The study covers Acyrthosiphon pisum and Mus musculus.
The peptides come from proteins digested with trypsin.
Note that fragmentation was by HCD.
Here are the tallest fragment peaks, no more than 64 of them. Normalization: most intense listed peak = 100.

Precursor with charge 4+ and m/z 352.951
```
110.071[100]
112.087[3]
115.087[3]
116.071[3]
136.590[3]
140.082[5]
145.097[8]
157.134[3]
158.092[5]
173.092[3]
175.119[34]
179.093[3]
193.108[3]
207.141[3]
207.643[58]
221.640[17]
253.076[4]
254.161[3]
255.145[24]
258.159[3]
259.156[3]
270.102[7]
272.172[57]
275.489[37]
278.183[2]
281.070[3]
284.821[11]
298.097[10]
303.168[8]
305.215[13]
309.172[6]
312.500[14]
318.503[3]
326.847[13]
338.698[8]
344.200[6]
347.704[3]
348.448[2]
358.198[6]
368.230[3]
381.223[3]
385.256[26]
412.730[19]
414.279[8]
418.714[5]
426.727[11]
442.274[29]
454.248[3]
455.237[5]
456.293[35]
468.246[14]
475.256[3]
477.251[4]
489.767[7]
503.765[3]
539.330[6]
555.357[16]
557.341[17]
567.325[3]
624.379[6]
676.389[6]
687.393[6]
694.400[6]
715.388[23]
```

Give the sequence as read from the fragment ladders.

Precursor m/z = 352.951, charge = 4+, neutral mass = 1407.775 Da.

The y series is read from the C-terminus and starts from water plus a proton (19.018):
y1 175.119: +156.101 = R
y2 272.172: +97.053 = P
y3 385.256: +113.084 = L/I
y4 456.293: +71.037 = A
y5 557.341: +101.048 = T
y6 694.400: +137.059 = H
Last y -> MH+ (whole peptide): 714.38 = a gap that this step does not resolve

The b series goes from the N-terminus, and its starting value is a proton (1.007):
b1 442.274: +441.267 = H with the terminal +304.21
b2 555.357: +113.083 = L/I
b3 715.388: +160.031 = C(+57.02)

Assigned peptide (+304.21)-HLC(+57.02)HTALPR, theoretical mass 1407.773 Da. These steps cannot tell L from I.

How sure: 0.99
Peaks accounted for: [(175.12, "y1"), (272.17, "y2"), (136.59, "y2²⁺"), (385.26, "y3"), (456.29, "y4"), (557.34, "y5"), (694.40, "y6"), (347.70, "y6²⁺"), (442.27, "b1"), (221.64, "b1²⁺"), (555.36, "b2"), (278.18, "b2²⁺"), (715.39, "b3"), (358.20, "b3²⁺"), (426.73, "b4²⁺"), (284.82, "b4³⁺"), (477.25, "b5²⁺"), (318.50, "b5³⁺"), (158.09, "y1-NH3"), (254.16, "y2-H2O"), (255.15, "y2-NH3"), (368.23, "y3-NH3"), (539.33, "y5-H2O"), (676.39, "y6-H2O"), (338.70, "y6-H2O²⁺"), (418.71, "y7-H2O²⁺"), (475.26, "y8-H2O²⁺"), (468.25, "b5-H2O²⁺"), (503.77, "b6-H2O²⁺"), (414.28, "a1"), (687.39, "a3"), (348.45, "p-H2O⁴⁺"), (145.10, "internal TA-CO"), (173.09, "internal TA"), (270.10, "internal C(+57.02)H-CO"), (298.10, "internal C(+57.02)H"), (110.07, "imm H"), (112.09, "imm R-NH3"), (305.22, "tag ion")]